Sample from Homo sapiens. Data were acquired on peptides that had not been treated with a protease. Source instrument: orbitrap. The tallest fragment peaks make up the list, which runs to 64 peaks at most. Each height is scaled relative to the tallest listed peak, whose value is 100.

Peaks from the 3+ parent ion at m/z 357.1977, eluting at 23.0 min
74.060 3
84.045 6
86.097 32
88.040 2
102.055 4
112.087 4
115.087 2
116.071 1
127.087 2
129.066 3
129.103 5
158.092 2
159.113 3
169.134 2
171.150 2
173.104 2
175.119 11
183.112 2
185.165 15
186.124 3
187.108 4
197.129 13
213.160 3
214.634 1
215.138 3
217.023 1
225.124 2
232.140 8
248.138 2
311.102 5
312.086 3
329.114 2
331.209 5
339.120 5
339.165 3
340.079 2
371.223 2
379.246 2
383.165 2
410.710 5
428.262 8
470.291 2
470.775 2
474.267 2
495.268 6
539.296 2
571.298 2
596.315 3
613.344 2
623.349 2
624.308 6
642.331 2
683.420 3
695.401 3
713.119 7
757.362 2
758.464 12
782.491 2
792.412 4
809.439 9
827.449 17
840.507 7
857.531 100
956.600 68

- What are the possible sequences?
  EINREPVGR (99%)

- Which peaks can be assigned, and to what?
  84.045 immonium E-H2O | 86.097 immonium L/I | 102.055 a1 | 112.087 immonium R-NH3 | 158.092 y1-NH3 | 175.119 y1 | 214.634 y4++ | 215.138 a2 | 225.124 b2-H2O | 232.140 y2 | 248.138 b4-H2O++ | 331.209 y3 | 339.165 b3-H2O | 428.262 y4 | 470.775 y8++ | 495.268 b4-H2O | 539.296 y5-H2O | 624.308 b5-H2O | 695.401 y6-H2O | 809.439 y7-H2O | 827.449 y7

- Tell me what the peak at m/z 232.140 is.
  The ion observed at m/z 232.140 is y2. It represents the last 2 residues (GR), charge 1+.

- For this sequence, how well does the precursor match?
  Referenced to the computed m/z of 357.1965, the error is +3.4 ppm.

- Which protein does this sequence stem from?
  NK-tumor recognition protein (NKTR, P30414), residues 14 to 22.

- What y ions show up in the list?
  y1, y2, y3, y4, y7 and y8.